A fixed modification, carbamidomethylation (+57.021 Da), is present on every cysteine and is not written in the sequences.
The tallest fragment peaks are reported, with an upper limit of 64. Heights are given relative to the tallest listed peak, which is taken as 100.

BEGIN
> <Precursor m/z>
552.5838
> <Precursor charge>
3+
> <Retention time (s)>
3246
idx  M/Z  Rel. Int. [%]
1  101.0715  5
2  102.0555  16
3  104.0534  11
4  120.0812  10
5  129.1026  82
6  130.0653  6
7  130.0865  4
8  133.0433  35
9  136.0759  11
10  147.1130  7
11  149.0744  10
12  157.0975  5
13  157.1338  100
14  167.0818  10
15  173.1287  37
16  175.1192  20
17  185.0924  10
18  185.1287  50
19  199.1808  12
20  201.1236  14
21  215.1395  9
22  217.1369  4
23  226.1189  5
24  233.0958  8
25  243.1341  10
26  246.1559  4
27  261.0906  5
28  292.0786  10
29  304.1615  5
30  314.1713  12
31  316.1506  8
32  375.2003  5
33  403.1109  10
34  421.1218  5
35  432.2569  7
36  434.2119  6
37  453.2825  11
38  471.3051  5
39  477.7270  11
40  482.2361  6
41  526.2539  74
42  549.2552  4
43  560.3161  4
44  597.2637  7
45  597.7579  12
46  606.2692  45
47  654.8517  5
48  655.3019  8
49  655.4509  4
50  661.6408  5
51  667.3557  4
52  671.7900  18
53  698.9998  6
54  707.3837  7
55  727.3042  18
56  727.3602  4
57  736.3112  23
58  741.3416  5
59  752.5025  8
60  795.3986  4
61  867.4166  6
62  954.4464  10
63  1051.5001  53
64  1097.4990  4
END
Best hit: ALEMCPSCFQKER
Match confidence: 99%
Also possible: none in contention
Modified residues: only the fixed ones
Calculated mass: 1654.7266 Da
Bond coverage: 11 of 12
From protein: Tetratricopeptide repeat protein 1 (TTC1, Q99614)
Species: Homo sapiens
Observed mass: 1654.730 Da
Residues whose order the peaks leave open: A1-L2
Peak annotations: {"101.0715": "immonium Q", "102.0555": "immonium E", "104.0534": "immonium M", "120.0812": "immonium F", "133.0433": "immonium C(cam)", "157.0975": "int. PS-CO", "157.1338": "a2", "167.0818": "int. PS-H2O", "175.1192": "y1", "185.0924": "int. PS", "185.1287": "b2", "215.1395": "int. LE-CO", "233.0958": "int. EM-CO", "243.1341": "int. LE", "261.0906": "int. EM", "292.0786": "int. MC", "304.1615": "y2", "314.1713": "b3", "403.1109": "int. EMC-H2O", "421.1218": "int. EMC", "432.2569": "y3", "434.2119": "y6 2+", "477.7270": "y7 2+", "526.2539": "y8 2+", "560.3161": "y4", "597.2637": "y9-H2O 2+", "597.7579": "y9-NH3 2+", "606.2692": "y9 2+", "671.7900": "y10 2+", "707.3837": "y5", "727.3042": "y11-H2O 2+", "736.3112": "y11 2+", "867.4166": "y6", "954.4464": "y7", "1051.5001": "y8"}

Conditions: The sample material stems from Homo sapiens. The sample: strain: K562; material: cytoplasmic fraction; extract: total protein; method: nanoLC-MS/MS Q Exactive Plus, data-dependent. Cleaved with trypsin. Acquired with HCD fragmentation.